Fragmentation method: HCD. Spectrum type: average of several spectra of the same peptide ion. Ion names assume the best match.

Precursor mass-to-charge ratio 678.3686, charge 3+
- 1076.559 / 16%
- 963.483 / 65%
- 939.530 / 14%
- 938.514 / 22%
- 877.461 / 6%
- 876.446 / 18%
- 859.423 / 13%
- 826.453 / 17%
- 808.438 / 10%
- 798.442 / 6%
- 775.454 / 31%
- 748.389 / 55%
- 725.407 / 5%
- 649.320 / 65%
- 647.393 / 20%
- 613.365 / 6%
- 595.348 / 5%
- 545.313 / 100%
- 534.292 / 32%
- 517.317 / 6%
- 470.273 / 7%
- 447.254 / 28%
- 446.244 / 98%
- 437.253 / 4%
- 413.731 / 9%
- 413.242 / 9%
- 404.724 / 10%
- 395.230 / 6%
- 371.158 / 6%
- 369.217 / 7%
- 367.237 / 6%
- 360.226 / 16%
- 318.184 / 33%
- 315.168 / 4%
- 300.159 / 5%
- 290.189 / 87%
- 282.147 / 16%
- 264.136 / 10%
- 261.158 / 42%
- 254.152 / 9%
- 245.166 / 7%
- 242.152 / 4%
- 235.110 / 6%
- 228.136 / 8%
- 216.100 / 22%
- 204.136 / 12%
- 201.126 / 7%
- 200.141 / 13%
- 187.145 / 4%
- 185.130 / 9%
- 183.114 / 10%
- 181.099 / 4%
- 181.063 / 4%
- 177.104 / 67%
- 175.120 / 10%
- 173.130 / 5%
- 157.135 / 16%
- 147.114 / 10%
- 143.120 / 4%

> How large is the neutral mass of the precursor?
Neutral mass: 2032.084 Da; formula: (m/z − 1.00728) × 3.

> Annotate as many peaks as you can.
y1 (147.11) | y2 (204.14) | y3 (261.16) | y4 (360.23) | y6 (534.29) | y7 (649.32) | y8 (748.39) | y9 (876.45) | y10 (963.48) | y11 (1076.56) | b2 (318.18) | b3 (446.24) | b4 (545.31) | y9-NH3 (859.42) | b6-H2O (725.41) | b7-H2O (826.45) | b8-H2O (939.53) | a1 (177.10) | a2 (290.19) | a4 (517.32) | int(LS-CO) (173.13) | int(LS-H2O) (183.11) | int(QV-CO) (200.14) | int(LS) (201.13) | int(SQ) (216.10) | int(QV) (228.14) | int(IQ) (242.15) | int(PTT-H2O) (282.15) | int(PTT) (300.16) | int(SQV) (315.17) | int(PTTL) (413.24) | int(PTTLLS) (613.37) | b3 M+1 (447.25) | y9 M+1 (877.46)

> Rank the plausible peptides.
* (cam)-FIQVPTTLLSQVDSSVGGK: firm

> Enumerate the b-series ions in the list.
b2, b3 and b4.